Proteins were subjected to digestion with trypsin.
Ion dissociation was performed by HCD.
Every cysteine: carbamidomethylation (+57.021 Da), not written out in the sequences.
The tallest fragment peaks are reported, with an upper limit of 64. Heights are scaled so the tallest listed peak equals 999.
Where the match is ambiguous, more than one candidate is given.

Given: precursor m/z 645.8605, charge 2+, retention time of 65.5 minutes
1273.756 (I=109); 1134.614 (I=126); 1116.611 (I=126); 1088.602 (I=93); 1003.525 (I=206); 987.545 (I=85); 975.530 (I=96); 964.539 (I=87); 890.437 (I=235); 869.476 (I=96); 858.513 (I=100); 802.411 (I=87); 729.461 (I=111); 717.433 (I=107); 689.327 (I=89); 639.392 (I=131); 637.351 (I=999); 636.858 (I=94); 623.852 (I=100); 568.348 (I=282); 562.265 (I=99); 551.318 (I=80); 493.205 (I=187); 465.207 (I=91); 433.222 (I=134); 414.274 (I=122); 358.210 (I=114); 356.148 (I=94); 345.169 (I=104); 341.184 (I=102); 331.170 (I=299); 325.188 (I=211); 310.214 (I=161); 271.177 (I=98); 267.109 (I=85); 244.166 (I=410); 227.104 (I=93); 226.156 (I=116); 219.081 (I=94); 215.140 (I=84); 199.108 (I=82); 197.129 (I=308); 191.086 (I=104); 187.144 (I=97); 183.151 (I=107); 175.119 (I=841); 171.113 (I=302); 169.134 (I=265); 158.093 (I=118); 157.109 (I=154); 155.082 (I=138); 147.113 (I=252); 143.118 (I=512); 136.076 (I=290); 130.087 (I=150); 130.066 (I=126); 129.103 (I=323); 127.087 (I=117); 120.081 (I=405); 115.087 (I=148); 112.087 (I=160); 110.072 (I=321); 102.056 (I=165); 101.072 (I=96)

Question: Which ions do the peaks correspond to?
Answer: {"175.119": "y1", "729.461": "y6", "858.513": "y7", "987.545": "y8", "1134.614": "y9", "433.222": "b3", "562.265": "b4", "890.437": "b7", "1003.525": "b8", "1116.611": "b9", "157.109": "y1-H2O", "158.093": "y1-NH3", "271.177": "y2-NH3", "975.530": "a8", "636.858": "parent-H2O²⁺", "637.351": "parent-NH3²⁺", "102.056": "imm. E", "112.087": "imm. R-NH3", "120.081": "imm. F"}

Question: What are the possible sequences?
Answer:
1. RFEELTNLIR: 99%

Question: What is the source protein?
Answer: Eukaryotic translation initiation factor 3 subunit C-like protein (EIF3CL, B5ME19), residues 56 to 65 (shared; other genes: 1).

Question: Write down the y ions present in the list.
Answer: y1, y6, y7, y8 and y9.

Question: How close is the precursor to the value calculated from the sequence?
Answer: -2.1 ppm, based on a calculated m/z of 645.8619.